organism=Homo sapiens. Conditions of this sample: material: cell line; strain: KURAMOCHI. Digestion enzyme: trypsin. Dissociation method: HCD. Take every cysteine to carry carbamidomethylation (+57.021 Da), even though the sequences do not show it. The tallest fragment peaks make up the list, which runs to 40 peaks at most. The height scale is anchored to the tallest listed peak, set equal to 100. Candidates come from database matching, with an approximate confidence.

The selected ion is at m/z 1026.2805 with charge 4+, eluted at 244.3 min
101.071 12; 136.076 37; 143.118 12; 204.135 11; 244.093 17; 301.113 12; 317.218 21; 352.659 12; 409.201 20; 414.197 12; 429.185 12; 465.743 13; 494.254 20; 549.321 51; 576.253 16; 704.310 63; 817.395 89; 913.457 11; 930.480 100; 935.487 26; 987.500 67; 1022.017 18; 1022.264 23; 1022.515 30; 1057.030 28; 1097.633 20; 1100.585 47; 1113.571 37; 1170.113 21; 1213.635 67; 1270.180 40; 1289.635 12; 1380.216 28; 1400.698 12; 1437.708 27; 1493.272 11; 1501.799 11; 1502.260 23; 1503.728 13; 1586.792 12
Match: (carb)-RNDFQLIGIQDGYLSLLQDSGEVREDLRLPEGDLGK, very high, 99%
Monoisotopic mass: 4101.0767 Da; Mass error: +3.9 ppm; Matched intensity: 89%
Marked peaks:
101.071 12 = Imm-Q; 136.076 37 = Imm-Y; 143.118 12 = ?; 204.135 11 = y_2; 244.093 17 = internal QD; 301.113 12 = internal QDG; 317.218 21 = y_3; 352.659 12 = b_5++; 409.201 20 = b_6++; 414.197 12 = internal GIQD; 429.185 12 = b_3; 465.743 13 = b_7++; 494.254 20 = b_8++; 549.321 51 = y_10++; 576.253 16 = b_4; 704.310 63 = b_5; 817.395 89 = b_6; 913.457 11 = b_7-NH3; 930.480 100 = b_7; 935.487 26 = y_17++; 987.500 67 = b_8; 1022.017 18 = parent-NH3++++; 1022.264 23 = parent-NH3++++ isotope; 1022.515 30 = parent-NH3++++ 2nd isotope; 1057.030 28 = y_19++; 1097.633 20 = y_10; 1100.585 47 = b_9; 1113.571 37 = y_20++; 1170.113 21 = y_21++; 1213.635 67 = y_22++; 1270.180 40 = y_23++; 1289.635 12 = ?; 1380.216 28 = y_25++; 1400.698 12 = b_12; 1437.708 27 = ?; 1493.272 11 = ?; 1501.799 11 = ?; 1502.260 23 = ?; 1503.728 13 = ?; 1586.792 12 = ?